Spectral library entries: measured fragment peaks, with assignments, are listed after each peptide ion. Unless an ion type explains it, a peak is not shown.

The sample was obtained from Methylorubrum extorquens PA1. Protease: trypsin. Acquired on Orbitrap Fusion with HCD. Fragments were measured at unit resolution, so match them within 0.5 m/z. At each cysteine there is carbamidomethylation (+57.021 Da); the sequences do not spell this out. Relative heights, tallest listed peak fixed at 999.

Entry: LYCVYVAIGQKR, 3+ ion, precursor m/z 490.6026
• (136.10 648) (imm(Y))
• (157.20 63) (y(1)-H2O+)
• (175.11 231) (y(1)+)
• (249.13 530) (a(2)+)
• (277.11 122) (b(2)+)
• (386.27 999) (y(7)++)
• (467.67 235) (y(8)++)
• (488.28 338) (y(4)+)
• (517.45 184) (y(9)++)
• (597.53 424) (y(10)++)
• (601.46 218) (y(5)+)
• (602.47 79) (y(5)+ iso1)
• (639.61 81) (b(11)-H2O++)
• (672.46 509) (y(6)+)
• (673.38 100) (y(6)+ iso1)
• (771.64 280) (y(7)+)
• (934.57 445) (y(8)+)
• (935.58 131) (y(8)+ iso1)
• (1033.78 66) (y(9)+)
Match probability: 99%